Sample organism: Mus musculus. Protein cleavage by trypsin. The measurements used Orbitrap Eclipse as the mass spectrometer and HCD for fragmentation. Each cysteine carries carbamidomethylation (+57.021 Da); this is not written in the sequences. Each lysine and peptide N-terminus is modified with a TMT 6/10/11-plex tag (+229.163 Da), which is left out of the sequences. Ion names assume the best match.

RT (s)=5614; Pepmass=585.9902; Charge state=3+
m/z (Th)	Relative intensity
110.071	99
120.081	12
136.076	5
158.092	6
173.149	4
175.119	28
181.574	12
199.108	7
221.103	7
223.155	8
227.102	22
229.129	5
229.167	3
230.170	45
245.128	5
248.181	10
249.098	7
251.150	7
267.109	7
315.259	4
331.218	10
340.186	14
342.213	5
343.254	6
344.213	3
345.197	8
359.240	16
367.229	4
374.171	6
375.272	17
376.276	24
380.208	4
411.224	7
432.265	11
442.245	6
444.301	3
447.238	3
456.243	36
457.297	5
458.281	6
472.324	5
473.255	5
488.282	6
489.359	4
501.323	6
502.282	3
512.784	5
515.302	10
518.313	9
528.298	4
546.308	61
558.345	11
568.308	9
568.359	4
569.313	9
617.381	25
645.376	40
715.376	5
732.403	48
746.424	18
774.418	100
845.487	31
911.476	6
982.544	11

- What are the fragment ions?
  {"y1 +R": 175.119, "y3 +LA": 359.240, "y4 +E": 488.282, "y6 +FP": 732.403, "y7 +L": 845.487, "y8 +H": 982.544, "b1 +T": 331.218, "b2 +T": 432.265, "b3 +N": 546.308, "b4 +V": 645.376, "b5 +E": 774.418, "b6 +H": 911.476, "b6++": 456.243, "b7++ +L": 512.784, "y1-NH3": 158.092, "y2-NH3": 229.129, "y3-NH3": 342.213, "y5-NH3": 568.308, "y6-NH3": 715.376, "b3-H2O": 528.298, "b6-H2O++": 447.238, "a3": 518.313, "a4": 617.381, "a5": 746.424, "internal PE-CO": 199.108, "internal HL-CO": 223.155, "internal PE": 227.102, "internal FP": 245.128, "internal EH-H2O": 249.098, "internal HL": 251.150, "internal EH": 267.109, "internal PEL": 340.186, "internal FPE": 374.171, "internal PELA": 411.224, "immonium H": 110.071, "immonium F": 120.081, "tag ion": 230.170}

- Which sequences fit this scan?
  * TTNVEHLFPELAR | 99%

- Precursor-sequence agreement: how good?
  The calculated m/z comes out at 585.9912, for an error of -1.7 ppm.

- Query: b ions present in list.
  b1, b2, b3, b4, b5, b6 and b7.

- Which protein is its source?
  Glycerophosphodiester phosphodiesterase domain-containing protein 5 (Gdpd5, Q640M6), residues 282 to 294.

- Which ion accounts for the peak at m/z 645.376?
  The peak at m/z 645.376 is b4: the first 4 residues (TTNV), charge 1+.